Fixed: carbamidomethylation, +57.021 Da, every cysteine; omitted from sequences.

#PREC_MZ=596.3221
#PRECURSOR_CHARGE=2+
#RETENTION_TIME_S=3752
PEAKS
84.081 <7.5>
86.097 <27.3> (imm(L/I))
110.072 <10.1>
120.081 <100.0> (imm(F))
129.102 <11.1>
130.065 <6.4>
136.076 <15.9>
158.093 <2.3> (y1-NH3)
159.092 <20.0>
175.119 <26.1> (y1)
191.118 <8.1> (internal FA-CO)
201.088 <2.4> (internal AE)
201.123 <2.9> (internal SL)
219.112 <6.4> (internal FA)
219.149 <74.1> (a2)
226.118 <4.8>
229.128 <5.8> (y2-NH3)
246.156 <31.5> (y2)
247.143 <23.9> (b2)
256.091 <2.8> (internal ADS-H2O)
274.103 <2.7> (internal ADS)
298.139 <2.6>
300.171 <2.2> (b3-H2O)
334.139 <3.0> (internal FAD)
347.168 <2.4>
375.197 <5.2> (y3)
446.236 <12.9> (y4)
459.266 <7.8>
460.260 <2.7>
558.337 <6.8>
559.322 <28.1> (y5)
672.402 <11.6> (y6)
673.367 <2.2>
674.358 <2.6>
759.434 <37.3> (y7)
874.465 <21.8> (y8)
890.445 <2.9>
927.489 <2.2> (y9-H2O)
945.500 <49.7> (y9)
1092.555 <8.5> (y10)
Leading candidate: VFADSLIAEAR [0.99]
Modified residues: none
Elemental formula: C53H86N14O17
Share of listed intensity explained: 82%
Stretches of unproven order: none

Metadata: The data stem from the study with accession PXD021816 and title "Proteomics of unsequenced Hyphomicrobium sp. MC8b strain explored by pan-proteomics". The sample comes from Hyphomicrobium sp. MC8b. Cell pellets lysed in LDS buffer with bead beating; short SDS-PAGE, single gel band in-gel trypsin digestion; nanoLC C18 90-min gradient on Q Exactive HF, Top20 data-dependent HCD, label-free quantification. Conditions of this sample: strain: MC8b; material: cells; medium: mineral minimal medium; time: exponential phase; genome: PRJEB40967. Proteins were cut into peptides with trypsin. Tandem mass spectra were obtained on Q Exactive HF.